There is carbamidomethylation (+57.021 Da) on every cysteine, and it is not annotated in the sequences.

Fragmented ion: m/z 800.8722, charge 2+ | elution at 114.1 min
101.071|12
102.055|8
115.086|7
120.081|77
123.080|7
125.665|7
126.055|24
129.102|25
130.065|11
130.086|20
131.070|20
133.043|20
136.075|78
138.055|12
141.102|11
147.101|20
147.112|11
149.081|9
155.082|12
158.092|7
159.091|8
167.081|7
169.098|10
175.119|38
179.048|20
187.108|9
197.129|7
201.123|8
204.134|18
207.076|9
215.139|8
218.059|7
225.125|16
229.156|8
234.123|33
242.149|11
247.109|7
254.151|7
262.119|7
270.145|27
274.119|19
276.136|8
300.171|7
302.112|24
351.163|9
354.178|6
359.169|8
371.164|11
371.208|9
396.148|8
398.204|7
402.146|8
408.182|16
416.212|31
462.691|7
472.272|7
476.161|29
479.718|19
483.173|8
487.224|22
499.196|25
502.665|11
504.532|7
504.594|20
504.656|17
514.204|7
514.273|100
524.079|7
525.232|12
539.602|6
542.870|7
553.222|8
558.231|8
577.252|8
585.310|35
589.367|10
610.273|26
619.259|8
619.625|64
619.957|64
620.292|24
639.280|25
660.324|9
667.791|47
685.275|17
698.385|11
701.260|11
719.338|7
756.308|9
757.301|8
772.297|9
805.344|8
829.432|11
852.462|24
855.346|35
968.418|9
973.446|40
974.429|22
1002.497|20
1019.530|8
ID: unassigned
Precursor neutral mass: 1599.730 Da

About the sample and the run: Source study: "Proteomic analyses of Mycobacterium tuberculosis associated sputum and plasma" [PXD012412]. The study's record names Mycobacterium tuberculosis and Homo sapiens. Conditions of this sample: extract: FASP tryptic digest. Cleaved with trypsin. Data were collected with HCD fragmentation on Q Exactive.